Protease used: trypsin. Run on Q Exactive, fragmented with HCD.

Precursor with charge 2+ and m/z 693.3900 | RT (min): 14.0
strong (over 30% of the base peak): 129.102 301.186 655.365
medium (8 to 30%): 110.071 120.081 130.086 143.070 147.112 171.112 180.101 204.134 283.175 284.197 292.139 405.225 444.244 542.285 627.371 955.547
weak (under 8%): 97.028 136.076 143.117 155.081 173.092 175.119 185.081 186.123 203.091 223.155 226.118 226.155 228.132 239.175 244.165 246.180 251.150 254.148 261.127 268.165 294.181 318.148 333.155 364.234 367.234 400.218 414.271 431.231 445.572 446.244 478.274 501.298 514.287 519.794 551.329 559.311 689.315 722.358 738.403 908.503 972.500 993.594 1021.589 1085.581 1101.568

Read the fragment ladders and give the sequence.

Precursor m/z = 693.3900, charge = 2+, neutral mass = 1384.765 Da.

For the y series, read from the C-terminus and start from water plus a proton (19.018):
y1 147.112: +128.094 = K
y2 204.134: +57.022 = G
y3 301.186: +97.052 = P
y4 414.271: +113.085 = L/I
y5 551.329: +137.058 = H
y? 955.547: +404.218 = a gap of unknown composition
Gap between the last y ion and the whole peptide (MH+): 430.23 = a gap of unknown composition

b ions read from the N-terminal end; the starting point is a proton (1.007):
b2 171.112: +170.105 = a gap that may be A + V, or G + L/I (this step gives no order)
b3 284.197: +113.085 = L/I
b4 431.231: +147.034 = M(+15.99)
b? 722.358: +291.127 = a gap that may be Q + Y (this step gives no order)
b? 972.500: +250.142 = a gap that may be H + L/I (this step gives no order)
b? 1085.581: +113.081 = L/I
The gap from the last b ion to the whole peptide (MH+, less water) is 282.18, which corresponds to a gap of unknown composition

The complement of y 551.329 lies 113.09 from b 722.358: L/I

Result: [170.105 Da]LM(ox)[291.127 Da]LHLPGK, incomplete where a mass is shown. Mass does not tell L from I, so L stands for either.

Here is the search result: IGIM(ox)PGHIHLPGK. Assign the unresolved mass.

170.105 Da is IG, whose residues add up to 170.106.
291.127 Da is PGH, whose residues add up to 291.133.
Peptide mass: 1384.765 Da (calculated).

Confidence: high
Assignments:
110.071,imm(H)
129.102,y1-H2O
130.086,y1-NH3
143.117,a2
147.112,y1
155.081,internal PG
171.112,b2
186.123,y2-H2O
204.134,y2
223.155,internal HI-CO
251.150,internal HI
261.127,internal IM(ox)
268.165,internal LPG
283.175,y3-H2O
284.197,b3
292.139,internal PGH
301.186,y3
318.148,internal GIM(ox)
364.234,internal IHL
367.234,b4-CH4SO
405.225,internal PGHI
414.271,y4
431.231,b4
478.274,y9(2+)
542.285,internal PGHIH
551.329,y5
655.365,internal PGHIHL
722.358,b7
908.503,b9-CH4SO
955.547,y9
972.500,b9
1021.589,b10-CH4SO
1085.581,b10